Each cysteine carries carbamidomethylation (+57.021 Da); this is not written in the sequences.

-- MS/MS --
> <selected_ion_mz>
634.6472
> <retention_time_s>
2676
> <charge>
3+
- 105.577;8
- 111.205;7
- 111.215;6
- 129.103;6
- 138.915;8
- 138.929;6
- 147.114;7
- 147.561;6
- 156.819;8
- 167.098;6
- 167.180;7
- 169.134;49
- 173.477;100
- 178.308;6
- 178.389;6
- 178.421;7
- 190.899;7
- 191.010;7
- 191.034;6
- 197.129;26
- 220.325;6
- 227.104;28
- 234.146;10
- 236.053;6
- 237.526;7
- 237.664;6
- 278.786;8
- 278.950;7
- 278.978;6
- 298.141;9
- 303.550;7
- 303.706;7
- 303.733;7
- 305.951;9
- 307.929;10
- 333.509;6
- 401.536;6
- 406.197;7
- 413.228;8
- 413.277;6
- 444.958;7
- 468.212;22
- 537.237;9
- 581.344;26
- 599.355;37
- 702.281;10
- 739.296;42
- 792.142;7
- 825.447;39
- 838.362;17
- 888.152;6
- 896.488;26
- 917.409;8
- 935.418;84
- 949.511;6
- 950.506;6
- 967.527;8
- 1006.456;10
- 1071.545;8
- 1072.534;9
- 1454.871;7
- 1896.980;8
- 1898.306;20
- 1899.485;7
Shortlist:
1) KQVAATPEAAPVSDMGDSK (confidence 99%)
Mods: none
Formula: C79H132N22O30S
Calculated monoisotopic mass: 1900.9200 Da
Mass error: -0.1 ppm
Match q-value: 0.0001
Protein match: Peptidoglycan-associated lipoprotein (pal, Q726K3)
Position in protein: 26-44
Precursor neutral mass: 1900.920 Da
Annotated peaks: 129.103 (y1-H2O+); 147.114 (y1+); 169.134 (internal-PV-CO); 197.129 (internal-PV); 227.104 (internal-PE); 234.146 (y2+); 298.141 (internal-PEA); 406.197 (y4+); 413.228 (b8++); 468.212 (y9++); 537.237 (y5+); 581.344 (b6-H2O+); 599.355 (b6+); 739.296 (y7+); 825.447 (b8+); 838.362 (y8+); 896.488 (b9+); 917.409 (y9-H2O+); 935.418 (y9+); 949.511 (b10-H2O+); 950.506 (b10-NH3+); 967.527 (b10+); 1006.456 (y10+)

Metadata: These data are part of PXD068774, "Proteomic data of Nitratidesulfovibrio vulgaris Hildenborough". Organism of origin: Nitratidesulfovibrio vulgaris str. Hildenborough. Sample details: strain: Hildenborough DSM 644; material: whole cell pellet; treatment: no sulfamethoxazole; dose: 0 µM; medium: hydrogen, acetate, sulfate; time: day 31, late stationary phase; extract: tryptic digest of crude extract. The sample was digested using trypsin. Spectra were acquired by HCD fragmentation; the instrument was Orbitrap Fusion.